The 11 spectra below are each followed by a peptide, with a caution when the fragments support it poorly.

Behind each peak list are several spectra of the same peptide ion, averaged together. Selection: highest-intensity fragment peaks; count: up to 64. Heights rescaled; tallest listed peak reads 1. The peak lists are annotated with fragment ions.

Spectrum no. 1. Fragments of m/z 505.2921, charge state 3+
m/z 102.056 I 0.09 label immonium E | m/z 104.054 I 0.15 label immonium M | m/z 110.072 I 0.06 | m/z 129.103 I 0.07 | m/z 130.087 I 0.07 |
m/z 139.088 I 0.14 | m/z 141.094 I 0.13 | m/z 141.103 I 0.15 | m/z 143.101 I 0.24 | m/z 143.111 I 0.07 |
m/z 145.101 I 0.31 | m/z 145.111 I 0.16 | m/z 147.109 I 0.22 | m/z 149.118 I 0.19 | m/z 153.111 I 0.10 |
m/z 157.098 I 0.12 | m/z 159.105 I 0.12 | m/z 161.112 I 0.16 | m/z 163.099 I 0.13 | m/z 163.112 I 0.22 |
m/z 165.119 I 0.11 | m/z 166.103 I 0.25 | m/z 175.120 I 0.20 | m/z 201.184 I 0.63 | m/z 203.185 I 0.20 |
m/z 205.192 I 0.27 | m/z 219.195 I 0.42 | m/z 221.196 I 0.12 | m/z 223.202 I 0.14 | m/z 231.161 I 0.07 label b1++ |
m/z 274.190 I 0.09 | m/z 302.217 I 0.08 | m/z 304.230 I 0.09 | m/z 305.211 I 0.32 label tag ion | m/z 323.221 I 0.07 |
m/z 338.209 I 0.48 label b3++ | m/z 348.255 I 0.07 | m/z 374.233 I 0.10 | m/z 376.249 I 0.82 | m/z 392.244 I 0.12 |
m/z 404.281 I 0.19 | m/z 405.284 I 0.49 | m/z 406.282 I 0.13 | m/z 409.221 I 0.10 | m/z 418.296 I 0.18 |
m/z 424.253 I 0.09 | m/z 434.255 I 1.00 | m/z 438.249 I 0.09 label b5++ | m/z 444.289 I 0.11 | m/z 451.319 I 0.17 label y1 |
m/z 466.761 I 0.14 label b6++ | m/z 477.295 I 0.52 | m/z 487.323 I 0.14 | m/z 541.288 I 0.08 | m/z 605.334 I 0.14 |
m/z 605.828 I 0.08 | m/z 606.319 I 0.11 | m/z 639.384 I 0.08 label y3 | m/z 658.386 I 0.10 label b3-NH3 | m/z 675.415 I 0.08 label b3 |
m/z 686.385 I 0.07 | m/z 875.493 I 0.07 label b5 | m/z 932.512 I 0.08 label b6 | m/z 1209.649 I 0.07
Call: (+304.21)-RVDAEGMK(+304.21)
ID confidence: 90%

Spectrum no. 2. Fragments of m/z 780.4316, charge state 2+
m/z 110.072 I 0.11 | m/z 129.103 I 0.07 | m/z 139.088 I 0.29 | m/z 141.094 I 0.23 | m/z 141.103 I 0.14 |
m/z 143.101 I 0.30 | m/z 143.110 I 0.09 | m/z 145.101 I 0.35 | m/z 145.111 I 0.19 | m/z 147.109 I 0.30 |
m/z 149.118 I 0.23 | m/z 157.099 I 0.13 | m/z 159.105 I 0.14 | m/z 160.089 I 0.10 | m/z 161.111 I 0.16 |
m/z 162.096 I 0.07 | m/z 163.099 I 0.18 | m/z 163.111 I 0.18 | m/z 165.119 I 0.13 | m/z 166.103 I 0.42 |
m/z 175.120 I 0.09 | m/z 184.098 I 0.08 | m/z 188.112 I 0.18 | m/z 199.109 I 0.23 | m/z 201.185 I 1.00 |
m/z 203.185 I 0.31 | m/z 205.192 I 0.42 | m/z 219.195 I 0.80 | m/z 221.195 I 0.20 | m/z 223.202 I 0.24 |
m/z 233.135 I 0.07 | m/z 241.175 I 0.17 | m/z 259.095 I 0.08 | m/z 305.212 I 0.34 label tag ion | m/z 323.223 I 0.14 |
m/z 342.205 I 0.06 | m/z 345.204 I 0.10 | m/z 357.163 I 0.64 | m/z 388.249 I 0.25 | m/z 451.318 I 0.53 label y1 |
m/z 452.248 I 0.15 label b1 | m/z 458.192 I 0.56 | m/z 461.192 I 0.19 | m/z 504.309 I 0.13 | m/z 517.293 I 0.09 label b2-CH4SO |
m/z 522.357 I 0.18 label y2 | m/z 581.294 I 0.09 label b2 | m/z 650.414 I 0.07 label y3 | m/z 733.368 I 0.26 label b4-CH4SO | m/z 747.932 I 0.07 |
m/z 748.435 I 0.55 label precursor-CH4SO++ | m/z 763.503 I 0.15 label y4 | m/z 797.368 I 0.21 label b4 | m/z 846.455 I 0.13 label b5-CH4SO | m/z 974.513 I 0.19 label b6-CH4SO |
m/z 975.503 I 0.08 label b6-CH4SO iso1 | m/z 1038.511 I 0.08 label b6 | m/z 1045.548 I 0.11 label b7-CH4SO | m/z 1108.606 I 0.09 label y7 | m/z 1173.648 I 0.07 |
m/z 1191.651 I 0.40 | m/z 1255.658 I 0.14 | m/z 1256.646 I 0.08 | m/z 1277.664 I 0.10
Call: (+304.21)-M(+15.99)ETDLQAK(+304.21)
ID confidence: 90%

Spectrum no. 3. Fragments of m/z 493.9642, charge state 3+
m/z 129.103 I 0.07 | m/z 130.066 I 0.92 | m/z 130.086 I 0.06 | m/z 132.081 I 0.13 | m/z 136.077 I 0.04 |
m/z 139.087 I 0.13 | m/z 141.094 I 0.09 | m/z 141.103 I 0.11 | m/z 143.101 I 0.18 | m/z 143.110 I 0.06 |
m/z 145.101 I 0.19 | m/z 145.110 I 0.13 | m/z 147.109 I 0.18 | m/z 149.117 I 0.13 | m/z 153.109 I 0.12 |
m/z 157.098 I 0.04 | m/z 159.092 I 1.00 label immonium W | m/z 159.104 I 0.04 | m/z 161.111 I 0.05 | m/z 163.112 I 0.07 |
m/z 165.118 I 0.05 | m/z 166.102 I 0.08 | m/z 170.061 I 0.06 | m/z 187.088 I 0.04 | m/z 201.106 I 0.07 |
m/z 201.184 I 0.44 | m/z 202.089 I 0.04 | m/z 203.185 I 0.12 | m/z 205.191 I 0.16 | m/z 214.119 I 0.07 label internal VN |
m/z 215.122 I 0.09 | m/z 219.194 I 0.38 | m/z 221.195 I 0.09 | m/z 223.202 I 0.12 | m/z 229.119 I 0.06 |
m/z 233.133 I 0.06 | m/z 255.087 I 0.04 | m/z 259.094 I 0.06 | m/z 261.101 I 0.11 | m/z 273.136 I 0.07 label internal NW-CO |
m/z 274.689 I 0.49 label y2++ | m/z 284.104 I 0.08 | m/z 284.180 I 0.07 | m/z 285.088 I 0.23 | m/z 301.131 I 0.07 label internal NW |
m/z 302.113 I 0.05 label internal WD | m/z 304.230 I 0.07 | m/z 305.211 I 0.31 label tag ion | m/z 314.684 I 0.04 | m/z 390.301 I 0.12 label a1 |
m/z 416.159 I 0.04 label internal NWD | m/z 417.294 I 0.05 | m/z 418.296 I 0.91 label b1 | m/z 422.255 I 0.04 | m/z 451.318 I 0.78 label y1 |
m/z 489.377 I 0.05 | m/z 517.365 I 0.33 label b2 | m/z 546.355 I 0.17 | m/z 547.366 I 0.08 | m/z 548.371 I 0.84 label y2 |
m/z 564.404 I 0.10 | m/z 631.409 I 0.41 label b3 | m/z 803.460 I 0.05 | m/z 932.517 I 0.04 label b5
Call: (+304.21)-LVNWDPK(+304.21)
ID confidence: 99%

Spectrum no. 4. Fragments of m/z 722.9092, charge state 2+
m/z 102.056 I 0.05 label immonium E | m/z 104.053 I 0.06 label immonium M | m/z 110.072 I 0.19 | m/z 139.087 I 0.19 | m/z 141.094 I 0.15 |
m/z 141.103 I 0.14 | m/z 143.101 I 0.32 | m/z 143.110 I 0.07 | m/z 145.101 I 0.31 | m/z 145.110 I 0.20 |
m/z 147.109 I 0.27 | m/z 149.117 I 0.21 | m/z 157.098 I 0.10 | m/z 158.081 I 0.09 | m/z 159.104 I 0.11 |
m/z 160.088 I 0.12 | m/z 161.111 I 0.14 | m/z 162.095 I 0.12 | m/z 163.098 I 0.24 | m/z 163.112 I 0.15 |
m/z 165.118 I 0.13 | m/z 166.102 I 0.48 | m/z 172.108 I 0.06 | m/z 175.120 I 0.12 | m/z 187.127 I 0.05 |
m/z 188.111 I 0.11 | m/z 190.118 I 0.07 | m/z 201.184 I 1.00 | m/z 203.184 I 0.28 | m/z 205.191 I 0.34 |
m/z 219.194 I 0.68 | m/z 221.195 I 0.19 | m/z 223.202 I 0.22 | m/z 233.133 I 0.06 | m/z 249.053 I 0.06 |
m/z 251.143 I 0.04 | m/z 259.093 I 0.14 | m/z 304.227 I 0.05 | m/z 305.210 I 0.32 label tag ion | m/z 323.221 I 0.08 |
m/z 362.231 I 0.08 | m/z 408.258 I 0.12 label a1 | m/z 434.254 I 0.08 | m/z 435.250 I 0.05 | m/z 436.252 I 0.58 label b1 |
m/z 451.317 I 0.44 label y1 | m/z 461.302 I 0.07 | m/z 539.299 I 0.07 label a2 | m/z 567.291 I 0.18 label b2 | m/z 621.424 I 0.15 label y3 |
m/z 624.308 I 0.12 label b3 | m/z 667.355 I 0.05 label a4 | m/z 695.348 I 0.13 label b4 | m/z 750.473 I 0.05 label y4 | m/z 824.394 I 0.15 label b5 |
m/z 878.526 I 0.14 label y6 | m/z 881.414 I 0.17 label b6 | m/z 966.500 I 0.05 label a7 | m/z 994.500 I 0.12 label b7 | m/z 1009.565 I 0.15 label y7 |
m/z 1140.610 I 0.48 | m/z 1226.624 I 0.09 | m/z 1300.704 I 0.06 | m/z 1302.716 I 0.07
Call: (+304.21)-MMGAEGLK(+304.21)
ID confidence: 99%

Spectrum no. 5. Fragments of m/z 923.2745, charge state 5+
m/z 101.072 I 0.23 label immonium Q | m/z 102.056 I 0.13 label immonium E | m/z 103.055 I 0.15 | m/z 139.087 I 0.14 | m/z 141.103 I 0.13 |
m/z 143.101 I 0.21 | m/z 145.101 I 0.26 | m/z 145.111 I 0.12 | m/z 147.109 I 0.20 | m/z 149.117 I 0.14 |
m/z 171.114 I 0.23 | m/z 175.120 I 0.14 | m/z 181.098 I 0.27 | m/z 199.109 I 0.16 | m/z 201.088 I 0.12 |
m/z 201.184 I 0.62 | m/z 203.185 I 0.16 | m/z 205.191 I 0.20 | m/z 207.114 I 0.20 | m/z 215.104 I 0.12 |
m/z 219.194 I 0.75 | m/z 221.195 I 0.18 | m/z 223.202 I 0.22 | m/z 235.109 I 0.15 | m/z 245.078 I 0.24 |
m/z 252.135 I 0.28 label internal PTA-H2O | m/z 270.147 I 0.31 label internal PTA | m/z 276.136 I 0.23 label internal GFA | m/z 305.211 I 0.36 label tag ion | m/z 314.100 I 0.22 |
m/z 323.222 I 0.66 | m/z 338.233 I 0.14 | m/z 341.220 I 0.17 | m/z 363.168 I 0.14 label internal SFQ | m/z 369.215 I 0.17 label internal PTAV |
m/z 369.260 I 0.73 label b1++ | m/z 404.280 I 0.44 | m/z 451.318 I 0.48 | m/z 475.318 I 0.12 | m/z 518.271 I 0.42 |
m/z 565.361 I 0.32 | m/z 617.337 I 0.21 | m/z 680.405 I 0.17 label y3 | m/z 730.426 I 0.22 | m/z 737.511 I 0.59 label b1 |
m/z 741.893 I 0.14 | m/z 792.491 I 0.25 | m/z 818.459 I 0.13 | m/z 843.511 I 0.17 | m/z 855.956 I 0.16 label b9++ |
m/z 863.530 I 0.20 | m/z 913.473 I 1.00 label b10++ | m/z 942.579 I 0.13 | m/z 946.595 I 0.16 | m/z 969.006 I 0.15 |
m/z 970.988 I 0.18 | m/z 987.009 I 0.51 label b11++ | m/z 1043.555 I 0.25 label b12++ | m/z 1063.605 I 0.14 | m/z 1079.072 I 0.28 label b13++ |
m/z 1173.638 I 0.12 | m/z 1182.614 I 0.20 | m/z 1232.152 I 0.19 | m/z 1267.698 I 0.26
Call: (+304.21)-K(+304.21)PVNSWTC(+57.02)EDFLAVDESFQPTAVGFAEALNNK(+304.21)D
ID confidence: 60%
Could also be: other (confidence 40%)

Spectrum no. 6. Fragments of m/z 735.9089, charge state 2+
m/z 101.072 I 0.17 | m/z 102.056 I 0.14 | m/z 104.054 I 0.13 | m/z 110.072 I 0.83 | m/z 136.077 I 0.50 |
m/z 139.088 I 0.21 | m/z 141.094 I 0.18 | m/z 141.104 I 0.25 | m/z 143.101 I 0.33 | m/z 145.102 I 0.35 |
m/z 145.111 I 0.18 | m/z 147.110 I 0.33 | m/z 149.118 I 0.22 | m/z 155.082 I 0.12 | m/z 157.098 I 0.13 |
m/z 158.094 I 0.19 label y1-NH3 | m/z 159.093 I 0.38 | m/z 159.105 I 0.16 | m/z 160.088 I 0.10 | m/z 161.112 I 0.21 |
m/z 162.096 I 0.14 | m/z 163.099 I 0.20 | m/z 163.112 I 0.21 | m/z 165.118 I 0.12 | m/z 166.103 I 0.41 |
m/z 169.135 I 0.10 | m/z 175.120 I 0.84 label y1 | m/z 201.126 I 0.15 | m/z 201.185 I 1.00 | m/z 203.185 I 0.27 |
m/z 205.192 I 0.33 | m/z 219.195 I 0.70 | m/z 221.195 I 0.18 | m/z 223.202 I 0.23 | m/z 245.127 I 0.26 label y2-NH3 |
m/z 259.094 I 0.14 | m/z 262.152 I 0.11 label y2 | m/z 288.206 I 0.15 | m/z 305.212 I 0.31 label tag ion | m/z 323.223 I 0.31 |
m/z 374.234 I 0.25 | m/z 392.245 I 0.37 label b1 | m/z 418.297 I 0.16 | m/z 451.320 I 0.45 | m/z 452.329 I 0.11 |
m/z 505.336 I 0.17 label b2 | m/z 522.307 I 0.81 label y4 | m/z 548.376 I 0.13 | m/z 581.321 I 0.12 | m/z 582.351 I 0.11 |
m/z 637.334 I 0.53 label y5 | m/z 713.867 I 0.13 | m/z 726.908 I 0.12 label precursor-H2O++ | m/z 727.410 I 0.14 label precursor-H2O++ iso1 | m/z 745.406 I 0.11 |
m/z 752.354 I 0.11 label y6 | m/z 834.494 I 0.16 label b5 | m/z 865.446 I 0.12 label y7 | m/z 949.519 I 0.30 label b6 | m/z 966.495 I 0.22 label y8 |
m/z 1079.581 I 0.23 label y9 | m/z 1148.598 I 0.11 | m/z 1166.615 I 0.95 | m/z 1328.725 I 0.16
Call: (+304.21)-SLTLDDFLSR
ID confidence: 99%

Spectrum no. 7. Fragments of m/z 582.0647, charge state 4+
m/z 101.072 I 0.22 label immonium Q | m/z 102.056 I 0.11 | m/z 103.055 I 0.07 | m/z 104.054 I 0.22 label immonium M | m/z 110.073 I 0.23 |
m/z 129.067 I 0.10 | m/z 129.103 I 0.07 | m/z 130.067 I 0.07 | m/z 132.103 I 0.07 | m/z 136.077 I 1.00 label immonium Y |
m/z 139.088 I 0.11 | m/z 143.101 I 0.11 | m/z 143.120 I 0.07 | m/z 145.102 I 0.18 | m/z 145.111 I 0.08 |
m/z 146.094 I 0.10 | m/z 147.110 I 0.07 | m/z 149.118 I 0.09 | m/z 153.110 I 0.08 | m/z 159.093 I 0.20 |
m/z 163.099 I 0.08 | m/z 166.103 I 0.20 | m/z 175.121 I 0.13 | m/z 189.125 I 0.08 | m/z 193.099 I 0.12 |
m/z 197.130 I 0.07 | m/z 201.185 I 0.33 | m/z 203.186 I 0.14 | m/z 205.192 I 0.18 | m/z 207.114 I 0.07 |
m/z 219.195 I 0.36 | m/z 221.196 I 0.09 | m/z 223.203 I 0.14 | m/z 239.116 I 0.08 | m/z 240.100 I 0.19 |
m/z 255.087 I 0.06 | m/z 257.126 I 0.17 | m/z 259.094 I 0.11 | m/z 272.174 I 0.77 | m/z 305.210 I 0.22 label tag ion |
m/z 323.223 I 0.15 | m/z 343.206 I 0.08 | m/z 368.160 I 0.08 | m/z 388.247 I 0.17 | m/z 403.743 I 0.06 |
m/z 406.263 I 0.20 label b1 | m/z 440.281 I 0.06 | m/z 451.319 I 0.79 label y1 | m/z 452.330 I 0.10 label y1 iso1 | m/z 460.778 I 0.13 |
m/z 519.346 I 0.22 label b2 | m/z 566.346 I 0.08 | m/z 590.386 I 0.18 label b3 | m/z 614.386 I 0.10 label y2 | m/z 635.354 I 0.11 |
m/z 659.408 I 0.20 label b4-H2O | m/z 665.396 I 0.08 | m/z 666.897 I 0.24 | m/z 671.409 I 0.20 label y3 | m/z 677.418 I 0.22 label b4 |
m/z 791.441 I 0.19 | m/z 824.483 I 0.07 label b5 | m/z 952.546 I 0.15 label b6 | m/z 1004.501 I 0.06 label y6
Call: (+304.21)-TIASFQQQLSDMGYK(+304.21)
ID confidence: 99%

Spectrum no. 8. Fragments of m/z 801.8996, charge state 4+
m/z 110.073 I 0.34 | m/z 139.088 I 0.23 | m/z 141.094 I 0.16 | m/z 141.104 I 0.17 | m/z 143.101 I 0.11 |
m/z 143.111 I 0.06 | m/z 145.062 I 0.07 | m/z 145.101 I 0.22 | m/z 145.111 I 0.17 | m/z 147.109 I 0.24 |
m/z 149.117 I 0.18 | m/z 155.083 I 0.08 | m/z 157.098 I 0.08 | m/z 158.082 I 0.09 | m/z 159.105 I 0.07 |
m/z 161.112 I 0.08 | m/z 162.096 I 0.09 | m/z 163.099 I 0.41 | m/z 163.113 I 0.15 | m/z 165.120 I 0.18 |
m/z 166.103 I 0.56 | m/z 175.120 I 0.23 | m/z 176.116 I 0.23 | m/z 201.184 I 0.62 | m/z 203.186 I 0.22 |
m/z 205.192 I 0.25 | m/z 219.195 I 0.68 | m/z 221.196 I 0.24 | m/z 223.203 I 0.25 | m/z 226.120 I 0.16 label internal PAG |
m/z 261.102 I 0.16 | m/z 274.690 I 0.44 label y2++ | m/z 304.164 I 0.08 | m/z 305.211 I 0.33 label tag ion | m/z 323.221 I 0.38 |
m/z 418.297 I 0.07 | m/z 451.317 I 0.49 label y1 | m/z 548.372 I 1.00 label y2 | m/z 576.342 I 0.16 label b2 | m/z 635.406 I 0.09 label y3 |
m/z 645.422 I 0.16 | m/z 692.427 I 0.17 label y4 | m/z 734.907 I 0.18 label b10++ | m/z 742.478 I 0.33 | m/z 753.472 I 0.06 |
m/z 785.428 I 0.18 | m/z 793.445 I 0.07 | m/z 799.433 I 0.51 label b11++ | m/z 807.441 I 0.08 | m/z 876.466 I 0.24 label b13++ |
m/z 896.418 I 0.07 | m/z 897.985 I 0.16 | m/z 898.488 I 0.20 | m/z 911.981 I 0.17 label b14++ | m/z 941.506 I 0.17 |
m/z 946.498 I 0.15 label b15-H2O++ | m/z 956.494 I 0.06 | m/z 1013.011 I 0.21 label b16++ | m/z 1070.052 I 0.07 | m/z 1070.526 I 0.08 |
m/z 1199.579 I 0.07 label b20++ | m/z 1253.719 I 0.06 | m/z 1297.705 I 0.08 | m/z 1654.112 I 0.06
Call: (+304.21)-RDVRPPAGWEEPGASN(+0.98)NSGDN(+0.98)GSPK(+304.21)
ID confidence: 85%
Could also be: (+304.21)-RDVRPPAGWEEPGASNN(+0.98)SGDN(+0.98)GSPK(+304.21) (confidence 10%)
Same sequence; the site is what is uncertain.

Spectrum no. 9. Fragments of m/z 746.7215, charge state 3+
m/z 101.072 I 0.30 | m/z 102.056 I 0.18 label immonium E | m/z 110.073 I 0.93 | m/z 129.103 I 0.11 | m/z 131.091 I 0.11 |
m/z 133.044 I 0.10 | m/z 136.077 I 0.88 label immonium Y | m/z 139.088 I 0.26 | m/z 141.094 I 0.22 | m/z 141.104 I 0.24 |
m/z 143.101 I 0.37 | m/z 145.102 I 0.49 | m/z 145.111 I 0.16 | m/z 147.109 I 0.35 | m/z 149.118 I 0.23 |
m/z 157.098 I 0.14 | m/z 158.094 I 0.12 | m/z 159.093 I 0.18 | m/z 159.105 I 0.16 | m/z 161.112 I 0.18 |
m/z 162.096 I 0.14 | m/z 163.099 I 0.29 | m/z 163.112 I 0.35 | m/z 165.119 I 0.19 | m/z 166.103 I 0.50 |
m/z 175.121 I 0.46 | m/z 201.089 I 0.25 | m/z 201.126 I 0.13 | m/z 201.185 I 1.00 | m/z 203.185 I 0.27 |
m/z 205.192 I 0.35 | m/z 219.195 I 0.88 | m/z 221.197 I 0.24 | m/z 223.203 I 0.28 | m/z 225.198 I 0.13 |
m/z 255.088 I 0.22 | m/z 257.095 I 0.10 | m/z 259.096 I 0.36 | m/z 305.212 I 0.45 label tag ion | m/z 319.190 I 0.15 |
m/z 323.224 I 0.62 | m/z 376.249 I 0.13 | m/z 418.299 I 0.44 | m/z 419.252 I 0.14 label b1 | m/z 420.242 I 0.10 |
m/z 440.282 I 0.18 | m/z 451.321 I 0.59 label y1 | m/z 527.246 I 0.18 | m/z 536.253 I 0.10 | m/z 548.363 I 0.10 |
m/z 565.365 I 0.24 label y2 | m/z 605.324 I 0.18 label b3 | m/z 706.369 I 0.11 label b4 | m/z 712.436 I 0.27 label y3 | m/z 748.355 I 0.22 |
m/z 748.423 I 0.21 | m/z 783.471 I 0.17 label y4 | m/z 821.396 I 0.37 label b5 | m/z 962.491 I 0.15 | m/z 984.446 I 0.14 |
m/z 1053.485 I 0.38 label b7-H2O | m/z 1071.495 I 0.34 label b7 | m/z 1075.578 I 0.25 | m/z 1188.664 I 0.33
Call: (+304.21)-NADTDYSIAEAAFNK(+304.21)
ID confidence: 99%

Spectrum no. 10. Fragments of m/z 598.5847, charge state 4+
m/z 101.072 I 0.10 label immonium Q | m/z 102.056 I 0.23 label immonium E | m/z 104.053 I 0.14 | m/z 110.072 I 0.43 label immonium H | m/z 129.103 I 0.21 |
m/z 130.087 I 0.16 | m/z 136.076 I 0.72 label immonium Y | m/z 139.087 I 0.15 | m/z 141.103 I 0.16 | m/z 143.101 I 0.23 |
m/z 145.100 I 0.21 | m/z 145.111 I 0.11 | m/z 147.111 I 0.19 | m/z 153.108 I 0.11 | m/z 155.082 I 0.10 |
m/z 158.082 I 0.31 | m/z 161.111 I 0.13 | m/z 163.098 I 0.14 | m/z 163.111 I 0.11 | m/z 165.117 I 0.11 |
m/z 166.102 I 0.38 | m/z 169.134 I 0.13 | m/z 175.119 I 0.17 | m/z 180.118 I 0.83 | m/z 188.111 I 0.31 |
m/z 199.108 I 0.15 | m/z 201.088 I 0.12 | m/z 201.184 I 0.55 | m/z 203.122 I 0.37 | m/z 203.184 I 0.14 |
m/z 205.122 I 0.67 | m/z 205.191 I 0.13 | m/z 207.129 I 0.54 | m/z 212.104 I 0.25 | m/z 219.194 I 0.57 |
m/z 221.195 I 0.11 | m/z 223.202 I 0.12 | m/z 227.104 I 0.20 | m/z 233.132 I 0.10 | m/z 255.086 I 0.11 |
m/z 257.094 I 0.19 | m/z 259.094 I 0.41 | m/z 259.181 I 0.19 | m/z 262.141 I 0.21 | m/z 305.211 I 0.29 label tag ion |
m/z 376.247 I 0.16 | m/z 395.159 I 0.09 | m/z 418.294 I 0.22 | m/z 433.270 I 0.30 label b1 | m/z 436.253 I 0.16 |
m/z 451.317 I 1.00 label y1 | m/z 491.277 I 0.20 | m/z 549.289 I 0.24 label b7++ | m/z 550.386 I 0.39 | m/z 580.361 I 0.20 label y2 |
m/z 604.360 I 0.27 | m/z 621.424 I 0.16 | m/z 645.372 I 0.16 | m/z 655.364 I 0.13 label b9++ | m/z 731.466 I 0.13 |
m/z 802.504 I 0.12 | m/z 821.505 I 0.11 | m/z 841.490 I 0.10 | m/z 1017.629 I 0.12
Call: (+304.21)-QPGFPEHVLPEYLEK(+304.21)
ID confidence: 90%

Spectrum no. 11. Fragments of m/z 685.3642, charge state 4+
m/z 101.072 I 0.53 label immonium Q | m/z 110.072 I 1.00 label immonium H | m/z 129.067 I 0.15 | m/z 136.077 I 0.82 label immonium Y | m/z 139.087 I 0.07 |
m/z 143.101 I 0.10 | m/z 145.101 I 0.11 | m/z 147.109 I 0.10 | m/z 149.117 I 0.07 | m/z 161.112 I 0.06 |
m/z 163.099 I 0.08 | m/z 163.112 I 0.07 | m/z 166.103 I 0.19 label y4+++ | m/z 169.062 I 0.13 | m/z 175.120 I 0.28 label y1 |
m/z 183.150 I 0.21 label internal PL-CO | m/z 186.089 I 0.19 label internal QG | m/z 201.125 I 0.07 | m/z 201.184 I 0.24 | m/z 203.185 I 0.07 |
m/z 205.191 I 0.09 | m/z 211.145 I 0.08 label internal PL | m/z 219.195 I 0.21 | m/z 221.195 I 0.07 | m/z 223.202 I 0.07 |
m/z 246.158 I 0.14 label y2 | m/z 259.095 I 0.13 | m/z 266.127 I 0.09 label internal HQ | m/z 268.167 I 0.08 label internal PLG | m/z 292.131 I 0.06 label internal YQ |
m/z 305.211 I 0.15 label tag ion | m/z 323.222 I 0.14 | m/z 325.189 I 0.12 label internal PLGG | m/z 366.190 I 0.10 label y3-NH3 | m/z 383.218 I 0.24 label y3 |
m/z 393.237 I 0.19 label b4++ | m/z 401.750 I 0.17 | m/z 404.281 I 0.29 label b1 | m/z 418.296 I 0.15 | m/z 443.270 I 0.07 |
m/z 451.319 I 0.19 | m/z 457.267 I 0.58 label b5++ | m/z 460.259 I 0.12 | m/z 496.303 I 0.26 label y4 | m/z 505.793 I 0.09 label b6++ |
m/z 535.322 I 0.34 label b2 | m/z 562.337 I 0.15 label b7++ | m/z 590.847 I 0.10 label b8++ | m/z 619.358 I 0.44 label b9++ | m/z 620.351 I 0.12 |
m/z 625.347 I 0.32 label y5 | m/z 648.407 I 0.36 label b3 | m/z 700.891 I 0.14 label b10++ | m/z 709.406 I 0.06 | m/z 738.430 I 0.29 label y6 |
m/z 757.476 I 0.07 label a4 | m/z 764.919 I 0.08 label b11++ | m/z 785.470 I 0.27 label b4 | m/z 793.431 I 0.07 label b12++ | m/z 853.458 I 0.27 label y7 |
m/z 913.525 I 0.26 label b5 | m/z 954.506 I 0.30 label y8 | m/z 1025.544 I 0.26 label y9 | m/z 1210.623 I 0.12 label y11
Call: (+304.21)-VMIHQPLGGYQGQATDIEIHAR
ID confidence: 99%

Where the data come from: The origin of the sample is Escherichia coli. Ion dissociation was performed by HCD.